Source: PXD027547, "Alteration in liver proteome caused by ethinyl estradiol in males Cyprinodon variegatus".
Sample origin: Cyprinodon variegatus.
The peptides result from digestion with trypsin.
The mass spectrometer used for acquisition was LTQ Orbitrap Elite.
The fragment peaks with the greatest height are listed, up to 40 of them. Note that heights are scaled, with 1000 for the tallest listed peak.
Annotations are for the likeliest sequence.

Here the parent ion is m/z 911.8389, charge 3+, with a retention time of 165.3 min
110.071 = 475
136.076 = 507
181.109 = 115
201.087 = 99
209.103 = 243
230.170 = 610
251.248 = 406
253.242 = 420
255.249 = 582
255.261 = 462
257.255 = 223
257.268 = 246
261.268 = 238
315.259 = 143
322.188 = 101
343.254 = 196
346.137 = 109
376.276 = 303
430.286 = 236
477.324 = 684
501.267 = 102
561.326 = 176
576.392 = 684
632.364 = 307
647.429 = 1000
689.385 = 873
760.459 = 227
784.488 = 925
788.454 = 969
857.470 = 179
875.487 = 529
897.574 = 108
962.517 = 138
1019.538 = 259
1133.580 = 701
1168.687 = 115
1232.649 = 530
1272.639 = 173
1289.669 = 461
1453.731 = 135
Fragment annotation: 376.276 [y1], 477.324 [y2], 576.392 [y3], 647.429 [y4], 784.488 [y5], 897.574 [y6], 1168.687 [y9], 343.254 [b1], 430.286 [b2], 561.326 [b3], 632.364 [b4], 689.385 [b5], 788.454 [b6], 875.487 [b7], 962.517 [b8], 1019.538 [b9], 1133.580 [b10], 1232.649 [b11], 1289.669 [b12], 857.470 [b7-H2O], 1272.639 [b12-NH3], 315.259 [a1], 760.459 [a6], 181.109 [HA-CO internal], 201.087 [AE internal], 209.103 [HA internal], 322.188 [AIH internal], 346.137 [SSGN internal], 110.071 [imm H], 136.076 [imm Y], 230.170 [intact tag]
Peptide: [+229.1629]-ISMAGVSSGNVGYLAEAIHAVTK[+229.1629]
Probability: 0.99
PTMs: a TMT 6/10/11-plex tag on the N-terminus and a TMT 6/10/11-plex tag on K23
Elemental formula: C115[13C]8H203N29[15N]2O36S
Mass error: +0.4 ppm
Bonds covered: 19 of 22
Source protein: Aspartate aminotransferase (A0A3Q2FD41)
Protein positions: 406-428
Organism: Cyprinodon variegatus
Measured neutral mass: 2732.495 Da